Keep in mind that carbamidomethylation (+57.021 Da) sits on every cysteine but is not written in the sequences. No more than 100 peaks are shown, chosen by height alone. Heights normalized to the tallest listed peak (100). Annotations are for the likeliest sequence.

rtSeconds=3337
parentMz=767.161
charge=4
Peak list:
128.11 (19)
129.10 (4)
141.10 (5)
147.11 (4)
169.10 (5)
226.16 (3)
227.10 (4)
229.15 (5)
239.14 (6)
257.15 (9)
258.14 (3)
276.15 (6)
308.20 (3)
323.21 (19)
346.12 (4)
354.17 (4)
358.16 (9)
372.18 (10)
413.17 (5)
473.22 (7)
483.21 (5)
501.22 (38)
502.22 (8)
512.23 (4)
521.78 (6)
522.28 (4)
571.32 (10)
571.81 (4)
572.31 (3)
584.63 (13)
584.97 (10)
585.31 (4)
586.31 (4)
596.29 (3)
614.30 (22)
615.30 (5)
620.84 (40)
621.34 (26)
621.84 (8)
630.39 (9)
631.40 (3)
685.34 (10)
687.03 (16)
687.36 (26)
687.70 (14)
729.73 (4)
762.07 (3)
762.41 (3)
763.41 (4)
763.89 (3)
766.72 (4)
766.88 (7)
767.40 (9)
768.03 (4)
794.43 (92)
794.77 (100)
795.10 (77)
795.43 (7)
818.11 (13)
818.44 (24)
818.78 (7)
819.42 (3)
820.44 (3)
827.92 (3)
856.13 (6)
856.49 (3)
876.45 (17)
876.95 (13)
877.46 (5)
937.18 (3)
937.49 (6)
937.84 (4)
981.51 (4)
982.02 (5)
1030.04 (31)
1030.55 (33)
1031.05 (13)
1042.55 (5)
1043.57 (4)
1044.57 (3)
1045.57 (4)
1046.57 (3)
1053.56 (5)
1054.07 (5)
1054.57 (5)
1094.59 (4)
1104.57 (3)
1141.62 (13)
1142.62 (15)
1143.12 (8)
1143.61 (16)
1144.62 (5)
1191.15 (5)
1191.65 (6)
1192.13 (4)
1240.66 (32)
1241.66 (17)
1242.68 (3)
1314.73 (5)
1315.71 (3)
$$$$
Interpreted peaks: 128.11: a1; 129.10: y1-18; 141.10: internal AP-28; 147.11: y1; 169.10: internal AP; 226.16: internal PK; 227.10: internal PE; 229.15: a2; 239.14: b2-18; 257.15: b2; 258.14: y2-18; 276.15: y2; 323.21: internal PPK; 346.12: internal TDE; 354.17: b3-18; 358.16: internal DEL; 372.18: b3; 413.17: internal PEGE; 473.22: a4; 483.21: b4-18; 501.22: b4; 502.22: b4 13C; 512.23: internal PEGEV; 584.63: y16^3+; 584.97: y16^3+ 13C; 585.31: y16^3+ 13C2; 596.29: b5-18; 614.30: b5; 615.30: b5 13C; 620.84: y11^2+; 621.34: y11^2+ 13C; 621.84: y11^2+ 13C2; 630.39: internal PPKPPL; 631.40: internal PPKPPL 13C; 685.34: b6; 687.03: y19^3+; 687.36: y19^3+ 13C; 687.70: y19^3+ 13C2; 729.73: y20^3+; 763.41: y14^2+; 794.43: y22^3+; 794.77: y22^3+ 13C; 795.10: y22^3+ 13C2; 795.43: y22^3+ 13C3; 818.11: y23^3+; 818.44: y23^3+ 13C; 818.78: y23^3+ 13C2; 827.92: y15^2+; 876.45: y16^2+; 876.95: y16^2+ 13C; 877.46: y16^2+ 13C2; 981.51: y18^2+; 982.02: y18^2+ 13C; 1030.04: y19^2+; 1030.55: y19^2+ 13C; 1031.05: y19^2+ 13C2; 1142.62: y21^2+; 1143.12: y21^2+ 13C; 1143.61: y10; 1144.62: y10 13C; 1191.15: y22^2+; 1191.65: y22^2+ 13C; 1240.66: y11; 1241.66: y11 13C; 1314.73: b12
Top candidate: (ac)-LTDELAPPKPPLPEGEVPPPRPPPPEEK - very strong
Mods: acetylation on the N-terminus | Formula: C141H221N33O43 | Calculated monoisotopic mass: 3064.6121 Da | Backbone bonds with an ion: 16 of 27

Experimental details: The biological source of the sample is Homo sapiens. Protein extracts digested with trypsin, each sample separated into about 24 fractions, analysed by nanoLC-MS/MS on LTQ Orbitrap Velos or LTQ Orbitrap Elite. Enzyme: trypsin. Peptides were fragmented with HCD.